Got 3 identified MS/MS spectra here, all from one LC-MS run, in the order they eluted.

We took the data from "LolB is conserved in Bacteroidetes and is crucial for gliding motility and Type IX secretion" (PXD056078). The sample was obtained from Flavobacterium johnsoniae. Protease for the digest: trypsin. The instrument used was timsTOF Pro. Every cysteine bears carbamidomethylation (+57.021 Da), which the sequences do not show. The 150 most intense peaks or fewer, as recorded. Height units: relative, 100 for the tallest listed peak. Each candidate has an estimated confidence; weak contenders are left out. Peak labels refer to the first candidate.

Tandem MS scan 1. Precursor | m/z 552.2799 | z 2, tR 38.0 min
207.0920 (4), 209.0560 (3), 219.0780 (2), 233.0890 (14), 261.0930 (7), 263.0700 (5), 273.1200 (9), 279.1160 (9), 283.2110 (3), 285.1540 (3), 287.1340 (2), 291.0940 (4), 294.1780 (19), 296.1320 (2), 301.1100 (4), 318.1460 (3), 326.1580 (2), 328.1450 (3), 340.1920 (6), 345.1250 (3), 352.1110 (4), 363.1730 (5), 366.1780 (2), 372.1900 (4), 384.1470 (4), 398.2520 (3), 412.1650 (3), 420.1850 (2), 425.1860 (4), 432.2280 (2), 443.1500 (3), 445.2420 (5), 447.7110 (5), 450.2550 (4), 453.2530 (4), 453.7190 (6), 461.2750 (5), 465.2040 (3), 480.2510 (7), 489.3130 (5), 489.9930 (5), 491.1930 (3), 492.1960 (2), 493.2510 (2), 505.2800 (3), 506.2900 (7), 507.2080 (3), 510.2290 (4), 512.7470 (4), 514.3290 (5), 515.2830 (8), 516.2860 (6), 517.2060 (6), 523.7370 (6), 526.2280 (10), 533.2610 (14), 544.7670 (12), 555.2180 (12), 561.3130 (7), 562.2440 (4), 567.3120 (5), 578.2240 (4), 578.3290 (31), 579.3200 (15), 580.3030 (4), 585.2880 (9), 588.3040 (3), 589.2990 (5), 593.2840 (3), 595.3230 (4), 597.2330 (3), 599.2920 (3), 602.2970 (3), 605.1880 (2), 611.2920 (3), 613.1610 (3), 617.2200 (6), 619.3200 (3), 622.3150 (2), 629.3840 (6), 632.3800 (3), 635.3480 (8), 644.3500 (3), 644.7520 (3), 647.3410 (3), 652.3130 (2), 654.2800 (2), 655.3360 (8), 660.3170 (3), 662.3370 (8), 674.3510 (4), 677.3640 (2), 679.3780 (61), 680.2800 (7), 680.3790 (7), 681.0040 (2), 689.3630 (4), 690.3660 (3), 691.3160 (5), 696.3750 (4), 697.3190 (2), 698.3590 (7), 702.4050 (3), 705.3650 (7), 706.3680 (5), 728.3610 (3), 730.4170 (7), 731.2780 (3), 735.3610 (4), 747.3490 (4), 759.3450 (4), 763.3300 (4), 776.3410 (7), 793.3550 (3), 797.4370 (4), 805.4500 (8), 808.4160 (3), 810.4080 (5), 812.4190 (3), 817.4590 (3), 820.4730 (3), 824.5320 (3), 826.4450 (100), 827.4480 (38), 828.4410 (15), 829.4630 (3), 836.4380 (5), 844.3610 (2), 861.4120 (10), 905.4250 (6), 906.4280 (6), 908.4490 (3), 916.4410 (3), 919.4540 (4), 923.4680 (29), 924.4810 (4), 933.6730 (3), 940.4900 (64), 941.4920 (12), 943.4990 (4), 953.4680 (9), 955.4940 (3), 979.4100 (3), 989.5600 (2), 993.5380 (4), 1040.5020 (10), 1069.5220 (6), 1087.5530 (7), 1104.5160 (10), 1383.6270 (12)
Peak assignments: 294.1780: y2, 578.3290: y5, 679.3780: y6, 340.1920: y6 2+, 826.4450: y7, 940.4900: y8, 425.1860: b3, 526.2280: b4, 923.4680: y8-NH3, 793.3550: b7-NH3, 273.1200: internal TNG, 285.1540: internal NGI, 420.1850: internal FTNG, 680.3790: y6 isotope, 827.4480: y7 isotope, 941.4920: y8 isotope
Candidate: YNFTNGIFK, 0.99
Modifications: none
Monoisotopic mass: 1102.5447 Da
Intensity explained: 38%
Bond coverage: 5 of 8
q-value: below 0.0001

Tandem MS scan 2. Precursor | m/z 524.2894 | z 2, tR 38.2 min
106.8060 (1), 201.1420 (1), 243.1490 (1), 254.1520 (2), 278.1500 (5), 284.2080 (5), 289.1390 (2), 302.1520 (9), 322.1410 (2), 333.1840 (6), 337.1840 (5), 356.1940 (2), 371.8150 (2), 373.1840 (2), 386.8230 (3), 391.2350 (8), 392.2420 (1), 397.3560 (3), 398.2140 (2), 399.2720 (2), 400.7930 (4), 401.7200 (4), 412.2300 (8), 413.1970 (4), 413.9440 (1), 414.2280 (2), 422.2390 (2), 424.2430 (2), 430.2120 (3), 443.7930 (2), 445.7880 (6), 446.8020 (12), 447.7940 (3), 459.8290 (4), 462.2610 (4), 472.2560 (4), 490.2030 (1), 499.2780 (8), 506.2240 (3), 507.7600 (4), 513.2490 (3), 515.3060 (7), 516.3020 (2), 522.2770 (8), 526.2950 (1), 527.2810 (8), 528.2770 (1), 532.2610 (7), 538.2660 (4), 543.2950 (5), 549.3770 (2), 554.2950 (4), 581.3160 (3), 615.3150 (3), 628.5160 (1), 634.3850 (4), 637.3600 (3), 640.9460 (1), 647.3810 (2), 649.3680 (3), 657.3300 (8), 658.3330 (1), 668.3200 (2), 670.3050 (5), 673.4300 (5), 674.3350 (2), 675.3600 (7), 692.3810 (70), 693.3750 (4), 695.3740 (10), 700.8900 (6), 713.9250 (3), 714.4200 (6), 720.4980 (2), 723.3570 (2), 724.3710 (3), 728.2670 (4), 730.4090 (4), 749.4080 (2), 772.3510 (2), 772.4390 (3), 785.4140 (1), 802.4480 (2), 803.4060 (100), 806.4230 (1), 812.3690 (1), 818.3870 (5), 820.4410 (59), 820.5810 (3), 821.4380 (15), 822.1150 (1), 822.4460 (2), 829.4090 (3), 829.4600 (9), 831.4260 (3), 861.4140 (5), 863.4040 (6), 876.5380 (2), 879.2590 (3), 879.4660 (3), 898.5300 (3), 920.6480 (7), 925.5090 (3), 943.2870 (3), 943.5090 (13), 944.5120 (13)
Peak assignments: 278.1500: y2, 391.2350: y3, 522.2770: y4, 692.3810: y6, 820.4410: y7, 356.1940: b3, 526.2950: b5, 657.3300: b6, 675.3600: y6-NH3, 803.4060: y7-NH3, 302.1520: internal GLM, 430.2120: internal QGLM, 392.2420: y3 isotope, 658.3330: b6 isotope, 821.4380: y7 isotope, 822.4460: y7 2nd isotope
Candidate: NIQGLMIMK, 0.99
Modifications: none
Monoisotopic mass: 1046.5617 Da
Intensity explained: 47%
Bond coverage: 5 of 8
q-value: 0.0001

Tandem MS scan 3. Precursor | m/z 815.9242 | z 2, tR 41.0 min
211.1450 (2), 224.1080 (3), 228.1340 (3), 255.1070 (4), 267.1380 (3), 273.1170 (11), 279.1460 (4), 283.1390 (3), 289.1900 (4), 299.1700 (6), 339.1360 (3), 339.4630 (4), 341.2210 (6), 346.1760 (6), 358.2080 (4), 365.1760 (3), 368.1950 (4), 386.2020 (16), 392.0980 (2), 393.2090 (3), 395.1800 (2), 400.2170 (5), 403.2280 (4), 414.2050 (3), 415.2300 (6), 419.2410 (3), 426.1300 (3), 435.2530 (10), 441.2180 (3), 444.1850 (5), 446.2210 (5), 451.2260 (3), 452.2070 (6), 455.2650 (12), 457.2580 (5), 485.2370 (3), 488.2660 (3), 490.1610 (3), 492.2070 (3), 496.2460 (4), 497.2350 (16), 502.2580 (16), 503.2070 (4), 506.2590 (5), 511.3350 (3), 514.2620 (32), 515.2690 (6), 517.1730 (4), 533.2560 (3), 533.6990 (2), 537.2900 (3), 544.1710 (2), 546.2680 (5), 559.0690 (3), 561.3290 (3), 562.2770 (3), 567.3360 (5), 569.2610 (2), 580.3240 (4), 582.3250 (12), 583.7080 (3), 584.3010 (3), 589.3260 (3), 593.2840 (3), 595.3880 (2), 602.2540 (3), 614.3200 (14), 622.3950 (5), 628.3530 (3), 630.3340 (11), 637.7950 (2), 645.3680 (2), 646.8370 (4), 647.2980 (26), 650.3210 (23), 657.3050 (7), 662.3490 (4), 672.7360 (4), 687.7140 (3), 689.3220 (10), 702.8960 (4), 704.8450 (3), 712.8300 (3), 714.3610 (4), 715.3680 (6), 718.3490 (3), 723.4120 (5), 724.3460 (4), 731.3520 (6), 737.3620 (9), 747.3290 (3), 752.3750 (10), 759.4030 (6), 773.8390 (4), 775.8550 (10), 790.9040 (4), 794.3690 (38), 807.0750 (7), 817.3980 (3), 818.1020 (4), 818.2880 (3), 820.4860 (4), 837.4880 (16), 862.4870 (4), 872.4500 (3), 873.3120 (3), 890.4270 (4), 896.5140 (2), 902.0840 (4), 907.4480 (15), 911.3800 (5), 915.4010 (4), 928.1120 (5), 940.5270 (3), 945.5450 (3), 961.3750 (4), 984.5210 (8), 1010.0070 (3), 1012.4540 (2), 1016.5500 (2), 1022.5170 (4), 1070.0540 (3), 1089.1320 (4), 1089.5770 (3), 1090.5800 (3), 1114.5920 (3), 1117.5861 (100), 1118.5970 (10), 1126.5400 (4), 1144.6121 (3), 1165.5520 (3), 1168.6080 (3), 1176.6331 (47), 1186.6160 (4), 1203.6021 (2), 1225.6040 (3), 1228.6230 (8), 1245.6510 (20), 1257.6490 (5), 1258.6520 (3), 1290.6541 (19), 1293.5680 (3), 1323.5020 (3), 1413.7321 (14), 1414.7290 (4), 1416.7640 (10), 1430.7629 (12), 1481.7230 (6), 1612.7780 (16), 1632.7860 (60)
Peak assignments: 533.2560: y4, 647.2980: y6, 794.3690: y7, 907.4480: y8, 1117.5861: y10, 1245.6510: y11, 273.1170: b3, 386.2020: b4, 514.2620: b5, 837.4880: b8, 890.4270: y8-NH3, 502.2580: y9-NH3 2+, 1228.6230: y11-NH3, 614.3200: y11-H2O 2+, 255.1070: b3-H2O, 368.1950: b4-H2O, 496.2460: b5-H2O, 497.2350: b5-NH3, 358.2080: a4, 299.1700: internal GLQ, 400.2170: internal TGLQ, 515.2690: b5 isotope, 1118.5970: y10 isotope
Candidate: NTGLQPLIFGGEQEK, 0.99
Modifications: none
Monoisotopic mass: 1629.8362 Da
Intensity explained: 35%
Bond coverage: 7 of 14
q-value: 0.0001
From protein: cysteine desulfurase (Fjoh_2511, A5FGX3)
Residues: 232-246